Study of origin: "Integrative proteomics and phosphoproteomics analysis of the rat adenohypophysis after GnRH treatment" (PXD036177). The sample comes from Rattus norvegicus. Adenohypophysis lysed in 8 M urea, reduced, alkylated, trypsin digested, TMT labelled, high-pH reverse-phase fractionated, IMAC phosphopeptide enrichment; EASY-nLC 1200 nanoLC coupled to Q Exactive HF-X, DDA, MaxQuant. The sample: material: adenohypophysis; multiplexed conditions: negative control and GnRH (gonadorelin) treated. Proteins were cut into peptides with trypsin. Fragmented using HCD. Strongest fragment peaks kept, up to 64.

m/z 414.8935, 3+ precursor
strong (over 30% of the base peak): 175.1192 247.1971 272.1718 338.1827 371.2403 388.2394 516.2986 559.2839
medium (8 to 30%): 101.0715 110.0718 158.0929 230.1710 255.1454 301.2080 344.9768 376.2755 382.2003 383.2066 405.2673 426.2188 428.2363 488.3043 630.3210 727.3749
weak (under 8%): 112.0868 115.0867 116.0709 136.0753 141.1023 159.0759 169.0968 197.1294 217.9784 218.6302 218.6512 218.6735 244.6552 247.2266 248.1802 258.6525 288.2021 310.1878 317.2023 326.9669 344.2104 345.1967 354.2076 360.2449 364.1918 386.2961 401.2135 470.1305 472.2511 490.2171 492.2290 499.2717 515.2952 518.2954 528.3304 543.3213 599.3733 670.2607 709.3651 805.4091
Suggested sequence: (tmt)-SAQPASAEPR
Assignment confidence: 99%
Modified residues: a TMT 6/10/11-plex tag on the N-terminus | Formula: C49[13C]4H88N15[15N]O18 | Precursor error: +1.6 ppm | Cleavages seen: 9 of 9 | Precursor neutral mass: 1241.659 Da
Identified fragments: b3 516.2986; y2 272.1718; y5 559.2839; b2 388.2394; y1 175.1192; cleaved tag 230.1710; y6 630.3210; y2-NH3 255.1454; y3-H2O 383.2066; y7 727.3749; imm(Q) 101.0715; a3 488.3043; y1-NH3 158.0929; b1 317.2023; int. PA-CO 141.1023; y4 472.2511; y7++ 364.1918; a2 360.2449; imm(R-NH3) 112.0868; b3-NH3 499.2717; int. PA 169.0968; y3 401.2135; int. AS 159.0759; y7-H2O 709.3651